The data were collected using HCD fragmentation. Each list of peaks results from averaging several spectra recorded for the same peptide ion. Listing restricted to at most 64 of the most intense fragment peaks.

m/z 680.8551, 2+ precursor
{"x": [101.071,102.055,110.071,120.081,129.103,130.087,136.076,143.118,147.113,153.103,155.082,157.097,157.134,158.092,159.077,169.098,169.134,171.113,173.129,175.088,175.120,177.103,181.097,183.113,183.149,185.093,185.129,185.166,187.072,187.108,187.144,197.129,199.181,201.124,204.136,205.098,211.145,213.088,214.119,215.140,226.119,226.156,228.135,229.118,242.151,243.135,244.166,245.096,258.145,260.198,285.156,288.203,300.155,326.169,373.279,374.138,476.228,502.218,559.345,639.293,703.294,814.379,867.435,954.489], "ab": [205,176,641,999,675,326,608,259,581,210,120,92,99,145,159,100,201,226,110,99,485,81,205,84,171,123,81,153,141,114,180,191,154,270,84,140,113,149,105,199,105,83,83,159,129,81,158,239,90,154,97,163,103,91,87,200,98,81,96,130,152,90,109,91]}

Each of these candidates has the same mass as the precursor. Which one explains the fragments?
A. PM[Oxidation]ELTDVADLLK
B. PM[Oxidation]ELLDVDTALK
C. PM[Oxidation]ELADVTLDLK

A; PM[Oxidation]ELTDVADLLK. For the b and y ions, the match counts are 7 for A, 5 for B and 4 for C.

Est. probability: 0.99
Explained peaks:
Imm-E 102.055
y1-H2O 129.103
y1-NH3 130.087
y1 147.113
b2-CH4SO 181.097
b2 245.096
y2 260.198
y3 373.279
b3 374.138
y5 559.345
b6-CH4SO 639.293
b6 703.294